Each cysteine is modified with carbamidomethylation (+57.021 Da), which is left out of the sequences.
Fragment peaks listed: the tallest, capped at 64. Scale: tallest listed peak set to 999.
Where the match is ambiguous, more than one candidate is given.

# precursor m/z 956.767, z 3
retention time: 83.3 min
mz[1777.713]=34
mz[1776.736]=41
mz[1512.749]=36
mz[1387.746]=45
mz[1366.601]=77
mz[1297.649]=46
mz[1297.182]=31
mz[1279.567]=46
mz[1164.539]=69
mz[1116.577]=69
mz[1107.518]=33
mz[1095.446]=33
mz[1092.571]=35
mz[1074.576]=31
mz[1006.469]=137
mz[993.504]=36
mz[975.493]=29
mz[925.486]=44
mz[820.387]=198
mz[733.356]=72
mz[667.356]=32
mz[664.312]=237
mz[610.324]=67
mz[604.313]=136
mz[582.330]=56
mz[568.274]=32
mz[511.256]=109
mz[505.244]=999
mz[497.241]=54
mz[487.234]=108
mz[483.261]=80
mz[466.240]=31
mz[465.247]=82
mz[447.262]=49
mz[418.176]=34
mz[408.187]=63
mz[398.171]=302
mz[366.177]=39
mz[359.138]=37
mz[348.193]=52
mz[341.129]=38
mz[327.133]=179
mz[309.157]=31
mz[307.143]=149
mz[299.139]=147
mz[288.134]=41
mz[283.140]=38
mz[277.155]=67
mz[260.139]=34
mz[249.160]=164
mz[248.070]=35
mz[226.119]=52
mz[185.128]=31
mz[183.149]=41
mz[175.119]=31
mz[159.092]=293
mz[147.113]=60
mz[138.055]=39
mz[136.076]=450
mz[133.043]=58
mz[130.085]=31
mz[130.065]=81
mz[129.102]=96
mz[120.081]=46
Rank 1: YYALVGPQTVSCYSDGTWSEVPTCK
Probability correct: 99%
Modifications: only the fixed ones
Molecular formula: C127H186N30O42S2
Cleavages seen: 18 of 24
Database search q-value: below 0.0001
Protein match: Sushi domain-containing protein (LOC127362481, A0A8P4GD71)
Protein positions: 285-309
Species: Dicentrarchus labrax
Neutral mass: 2867.279 Da
Labelled peaks: {"129.102": "y1-H2O", "130.085": "y1-NH3", "133.043": "imm(C(cam))", "136.076": "imm(Y)", "147.113": "y1", "159.092": "imm(W)", "185.128": "int(AL)", "226.119": "int(PQ)", "248.070": "int(SC)", "260.139": "int(TW-CO)", "283.140": "int(GPQ)", "288.134": "int(TW)", "299.139": "a2", "307.143": "y2", "327.133": "b2", "341.129": "int(PTC-H2O)", "348.193": "int(YAL)", "359.138": "int(PTC)", "398.171": "b3", "408.187": "y3", "447.262": "int(YALV)", "483.261": "a4", "487.234": "y4-H2O", "505.244": "y4", "511.256": "b4", "582.330": "a5", "604.313": "y5", "610.324": "b5", "733.356": "y6", "820.387": "y7", "975.493": "b9-H2O", "993.504": "b9", "1006.469": "y8", "1092.571": "b10", "1107.518": "y9", "1164.539": "y10", "1279.567": "y11", "1366.601": "y12", "1776.736": "y15"}

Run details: The sample is from Dicentrarchus labrax. Conditions of this sample: material: blood serum. Proteins were subjected to digestion with trypsin. The experiment used Orbitrap Exploris 480 as its mass spectrometer.